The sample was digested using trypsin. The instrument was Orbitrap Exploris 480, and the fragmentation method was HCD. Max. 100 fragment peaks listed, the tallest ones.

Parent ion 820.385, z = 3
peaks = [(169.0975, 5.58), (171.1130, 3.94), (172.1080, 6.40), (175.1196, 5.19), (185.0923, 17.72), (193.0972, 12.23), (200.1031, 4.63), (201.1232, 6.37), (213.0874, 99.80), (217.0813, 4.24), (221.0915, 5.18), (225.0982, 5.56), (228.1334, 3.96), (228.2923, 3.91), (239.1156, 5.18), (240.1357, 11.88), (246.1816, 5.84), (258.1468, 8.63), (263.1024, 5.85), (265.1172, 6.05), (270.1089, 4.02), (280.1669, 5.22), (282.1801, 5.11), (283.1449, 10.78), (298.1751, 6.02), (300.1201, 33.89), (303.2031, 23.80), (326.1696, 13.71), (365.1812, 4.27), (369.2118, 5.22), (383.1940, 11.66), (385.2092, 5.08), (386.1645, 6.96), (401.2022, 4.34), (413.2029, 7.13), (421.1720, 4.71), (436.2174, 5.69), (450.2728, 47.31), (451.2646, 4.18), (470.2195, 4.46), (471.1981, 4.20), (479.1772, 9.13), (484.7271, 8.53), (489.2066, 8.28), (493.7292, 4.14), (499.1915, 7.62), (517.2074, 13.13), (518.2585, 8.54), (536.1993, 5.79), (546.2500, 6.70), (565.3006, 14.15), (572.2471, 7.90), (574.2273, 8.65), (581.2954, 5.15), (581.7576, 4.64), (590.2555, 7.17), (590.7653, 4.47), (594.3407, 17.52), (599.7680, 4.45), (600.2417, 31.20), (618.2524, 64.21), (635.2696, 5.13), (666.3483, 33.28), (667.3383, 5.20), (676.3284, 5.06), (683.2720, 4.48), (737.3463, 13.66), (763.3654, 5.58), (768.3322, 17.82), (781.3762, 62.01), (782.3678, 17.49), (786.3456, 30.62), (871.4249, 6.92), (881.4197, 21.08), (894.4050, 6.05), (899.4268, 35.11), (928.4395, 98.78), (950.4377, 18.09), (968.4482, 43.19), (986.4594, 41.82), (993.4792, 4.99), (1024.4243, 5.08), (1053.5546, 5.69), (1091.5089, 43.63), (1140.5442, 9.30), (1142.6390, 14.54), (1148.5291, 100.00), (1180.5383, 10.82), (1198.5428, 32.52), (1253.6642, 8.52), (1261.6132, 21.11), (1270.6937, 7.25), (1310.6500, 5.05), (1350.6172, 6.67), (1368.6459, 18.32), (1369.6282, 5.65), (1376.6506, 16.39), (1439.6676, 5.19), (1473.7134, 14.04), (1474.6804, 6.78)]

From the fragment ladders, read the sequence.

For the precursor at m/z 820.385 in charge state 3+, the neutral mass is 2458.133 Da.

The y ions, taken from the C-terminus, build up from water plus a proton (19.018):
y2 246.1816: +227.1638 = a gap that may be K + V (this step gives no order)
y3 303.2031: +57.0215 = G
y4 450.2728: +147.0697 = F
y5 565.3006: +115.0278 = D
y6 666.3483: +101.0477 = T
y7 781.3762: +115.0279 = D
y8 928.4395: +147.0633 = F
y9 1091.5089: +163.0694 = Y
y10 1148.5291: +57.0202 = G
y11 1261.6132: +113.0841 = L/I
y12 1376.6506: +115.0374 = D
Delta (MH+ - last y): 1082.49 = an open gap

Starting from a proton (1.007), the b series reads from the N-terminus:
b? 517.2074: +516.2001 = an open gap
b? 618.2524: +101.0450 = T
b? 786.3456: +168.0932 = a gap that may be A + P (this step gives no order)
b? 899.4268: +113.0812 = L/I
b? 986.4594: +87.0326 = S
b? 1198.5428: +212.0834 = a gap that may be D + P (this step gives no order)
b? 1368.6459: +170.1031 = a gap that may be A + V, or G + L/I (this step gives no order)

Across the two ladders, b 986.4594 to the complement of y 1376.6506: 97.04 = P

These singly charged ions give only part of the sequence: <gap 516.2001>T<gap 168.0932>LSPDLGYFDTDFG<gap 227.1638>. Each L may be isoleucine.

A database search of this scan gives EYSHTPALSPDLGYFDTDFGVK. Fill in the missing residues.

Gap 516.2001 -> EYSH (516.197)
Gap 168.0932 -> PA (168.090)
Gap 227.1638 -> VK (227.163)
Peptide mass: 2458.133 Da (calculated).

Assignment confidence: high
Peaks accounted for: 1148.5291 y10, 213.0874 int PD, 928.4395 y8, 618.2524 b5, 781.3762 y7, 450.2728 y4, 1091.5089 y9, 968.4482 b9-H2O, 986.4594 b9, 899.4268 b8, 300.1201 int SPD, 666.3483 y6, 1198.5428 b11, 600.2417 b5-H2O, 786.3456 b7, 303.2031 y3, 1261.6132 y11, 881.4197 b8-H2O, 1368.6459 b13, 768.3322 b7-H2O, 185.0923 int SP, 1376.6506 y12, 565.3006 y5, 326.1696 int PDL, 737.3463 y13++, 517.2074 b4, 193.0972 int GY-CO, 383.1940 int PDLG, 1180.5383 b11-H2O, 479.1772 int FDTD, 484.7271 b9-H2O++, 489.2066 a4, 499.1915 b4-H2O, 590.2555 a5, 413.2029 int LSPD, 546.2500 y9++, 201.1232 int LS, 265.1172 a2, 298.1751 int LSP, 263.1024 int FD, 246.1816 y2, 169.0975 int PA, 763.3654 y7-H2O, 225.0982 int SH, 280.1669 int LSP-H2O, 369.2118 int PALS, 221.0915 int GY, 239.1156 int HT, 581.2954 int PALSPD, 282.1801 int PAL, 421.1720 int TDFG, 590.7653 b11-H2O++, 599.7680 b11++, 217.0813 int DT, 493.7292 b9++, 171.1130 int LG